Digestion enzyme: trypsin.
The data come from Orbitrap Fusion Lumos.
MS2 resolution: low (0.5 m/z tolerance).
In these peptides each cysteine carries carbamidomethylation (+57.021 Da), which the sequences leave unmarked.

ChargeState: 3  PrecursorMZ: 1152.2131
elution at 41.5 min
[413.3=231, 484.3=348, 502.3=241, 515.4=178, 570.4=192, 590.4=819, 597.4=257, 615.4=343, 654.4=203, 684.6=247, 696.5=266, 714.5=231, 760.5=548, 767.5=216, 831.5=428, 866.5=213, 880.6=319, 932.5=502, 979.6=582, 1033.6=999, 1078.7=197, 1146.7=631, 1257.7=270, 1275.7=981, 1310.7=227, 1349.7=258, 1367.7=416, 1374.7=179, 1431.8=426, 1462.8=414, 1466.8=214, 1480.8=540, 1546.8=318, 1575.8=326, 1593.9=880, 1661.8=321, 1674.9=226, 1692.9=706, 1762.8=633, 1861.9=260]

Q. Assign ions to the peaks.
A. 413.3 = b4-H2O, 484.3 = b5-H2O, 502.3 = b5, 590.4 = y5, 597.4 = b6-H2O, 615.4 = b6, 684.6 = b13++, 696.5 = b7-H2O, 714.5 = b7, 760.5 = y7, 831.5 = y8, 932.5 = y9, 1033.6 = y10, 1146.7 = y11, 1257.7 = y12-H2O, 1275.7 = y12, 1349.7 = b13-H2O, 1367.7 = b13, 1374.7 = y13, 1431.8 = y14, 1462.8 = b14-H2O, 1480.8 = b14, 1546.8 = y15, 1575.8 = b15-H2O, 1593.9 = b15, 1661.8 = y16, 1674.9 = b16-H2O, 1692.9 = b16, 1762.8 = y17, 1861.9 = y18

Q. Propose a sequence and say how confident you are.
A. EADDALVSQAEHTLLVTDDGVEITTAGIHDFDG
Match probability: 0.99